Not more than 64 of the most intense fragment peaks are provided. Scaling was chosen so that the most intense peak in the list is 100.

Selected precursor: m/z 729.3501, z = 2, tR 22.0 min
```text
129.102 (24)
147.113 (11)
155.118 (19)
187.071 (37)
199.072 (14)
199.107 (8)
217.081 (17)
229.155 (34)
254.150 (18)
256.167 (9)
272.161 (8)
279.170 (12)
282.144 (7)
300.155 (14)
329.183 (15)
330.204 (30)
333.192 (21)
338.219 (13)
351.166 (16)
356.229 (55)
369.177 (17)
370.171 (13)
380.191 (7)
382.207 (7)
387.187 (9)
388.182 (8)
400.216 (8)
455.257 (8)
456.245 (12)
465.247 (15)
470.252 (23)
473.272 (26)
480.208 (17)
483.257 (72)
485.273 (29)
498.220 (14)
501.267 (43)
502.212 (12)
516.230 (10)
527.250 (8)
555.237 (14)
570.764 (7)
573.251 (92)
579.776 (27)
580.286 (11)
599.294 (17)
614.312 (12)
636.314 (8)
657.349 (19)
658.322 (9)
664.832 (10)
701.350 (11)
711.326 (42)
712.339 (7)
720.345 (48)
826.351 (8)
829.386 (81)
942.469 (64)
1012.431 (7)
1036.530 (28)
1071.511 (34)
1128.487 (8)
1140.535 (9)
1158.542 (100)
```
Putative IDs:
- EGISELTEEHWK - almost certain, 99%
Mods: none | Elemental formula: C64H96N16O23 | Bonds covered: 10 of 11 | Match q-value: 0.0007 | Precursor neutral mass: 1456.686 Da | Order not fixed by the main ion series: T7-E8
Assigned peaks: 147.113 -> y1 | 333.192 -> y2 | 470.252 -> y3 | 599.294 -> y4 | 829.386 -> y6 | 942.469 -> y7 | 1071.511 -> y8 | 1158.542 -> y9 | 579.776 -> y9^2 | 636.314 -> y10^2 | 664.832 -> y11^2 | 187.071 -> b2 | 300.155 -> b3 | 387.187 -> b4 | 516.230 -> b5 | 129.102 -> y1-18 | 527.250 -> y8-18^2 | 1140.535 -> y9-18 | 570.764 -> y9-18^2 | 282.144 -> b3-18 | 369.177 -> b4-18 | 498.220 -> b5-18 | 272.161 -> a3 | 720.345 -> parent-18^2 | 199.072 -> internal SE-18 | 217.081 -> internal SE

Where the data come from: The sample: organism: Desulfofundulus kuznetsovii; strain: TPOSR; material: cells; genotype: wild type; treatment: electron donor: butanol; dose: 5 mM; medium: sulfate basal medium with cobalt and vitamin B12; time: mid-exponential phase; setting: 55 °C. The peptides come from proteins digested with trypsin. MS2 spectra: HCD, acquired on Orbitrap Exploris 480.